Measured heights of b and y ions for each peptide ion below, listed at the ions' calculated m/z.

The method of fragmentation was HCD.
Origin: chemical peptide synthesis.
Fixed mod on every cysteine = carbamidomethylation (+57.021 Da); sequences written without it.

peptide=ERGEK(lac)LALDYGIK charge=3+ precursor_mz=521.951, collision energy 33
147.113 205 y1
159.113 9 y3^2
260.197 105 y2
286.151 44 b2
317.218 203 y3
336.669 199 b5^2
343.172 20 b3
354.700 26 y6^2
393.211 60 b6^2
428.730 26 b7^2
472.215 306 b4
480.282 590 y4
595.309 522 y5
672.331 999 b5
708.393 721 y6
779.430 922 y7
785.415 326 b6
856.452 257 b7
892.514 183 y8
1084.563 26 b9

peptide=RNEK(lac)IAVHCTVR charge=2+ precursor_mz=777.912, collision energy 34
175.119 999 y1
274.187 169 y2
400.194 314 b3
510.783 379 b8^2
713.394 192 b5
784.431 170 b6
883.500 632 b7
1020.559 295 b8

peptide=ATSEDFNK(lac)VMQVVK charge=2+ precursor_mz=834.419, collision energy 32
147.113 772 y1
173.092 442 b2
246.181 709 y2
345.250 414 y3
389.167 87 b4
473.308 440 y4
504.194 212 b5
582.826 25 y9^2
598.269 10 b10^2
604.349 999 y5
651.262 94 b6
662.298 14 b11^2
703.417 770 y6
765.305 62 b7
903.533 445 y7
965.421 48 b8
1017.576 691 y8
1064.490 55 b9
1164.645 535 y9
1195.530 19 b10
1279.672 436 y10
1408.714 147 y11
1422.657 8 b12
1495.746 169 y12